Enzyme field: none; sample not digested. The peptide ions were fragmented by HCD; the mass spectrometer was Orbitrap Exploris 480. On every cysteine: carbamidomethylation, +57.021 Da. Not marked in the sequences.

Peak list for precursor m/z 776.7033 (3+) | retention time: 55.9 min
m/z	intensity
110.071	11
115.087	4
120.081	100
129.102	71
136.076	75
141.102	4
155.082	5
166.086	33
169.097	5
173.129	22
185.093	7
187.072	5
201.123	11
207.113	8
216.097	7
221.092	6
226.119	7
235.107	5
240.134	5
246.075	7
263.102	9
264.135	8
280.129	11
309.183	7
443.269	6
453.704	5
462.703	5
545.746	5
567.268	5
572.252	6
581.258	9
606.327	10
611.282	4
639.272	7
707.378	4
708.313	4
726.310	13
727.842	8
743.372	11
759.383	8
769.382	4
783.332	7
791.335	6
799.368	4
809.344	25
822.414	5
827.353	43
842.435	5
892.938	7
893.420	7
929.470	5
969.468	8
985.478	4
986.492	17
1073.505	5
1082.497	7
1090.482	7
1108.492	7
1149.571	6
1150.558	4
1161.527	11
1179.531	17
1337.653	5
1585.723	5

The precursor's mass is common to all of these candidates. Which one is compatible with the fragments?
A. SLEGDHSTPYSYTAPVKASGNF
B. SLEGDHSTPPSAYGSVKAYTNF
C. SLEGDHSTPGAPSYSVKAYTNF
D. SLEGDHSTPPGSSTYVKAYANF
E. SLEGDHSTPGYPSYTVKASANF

Candidate B.

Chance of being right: 99%
Peak annotations: 166.09 -> y1; 280.13 -> y2; 743.37 -> y6; 842.44 -> y7; 929.47 -> y8; 986.49 -> y9; 1149.57 -> y10; 201.12 -> b2; 639.27 -> b6; 726.31 -> b7; 827.35 -> b8; 462.70 -> b9++; 1108.49 -> b11; 1179.53 -> b12; 1585.72 -> b16; 892.94 -> b18++; 263.10 -> y2-NH3; 969.47 -> y9-NH3; 809.34 -> b8-H2O; 453.70 -> b9-H2O++; 1090.48 -> b11-H2O; 545.75 -> b11-H2O++; 1161.53 -> b12-H2O; 581.26 -> b12-H2O++; 1073.51 -> b21-NH3++; 173.13 -> a2; 611.28 -> a6; 185.09 -> int. PS; 187.07 -> int. EG; 207.11 -> int. AY-CO; 216.10 -> int. TN; 221.09 -> int. YG; 235.11 -> int. AY; 110.07 -> imm H; 120.08 -> imm F; 136.08 -> imm Y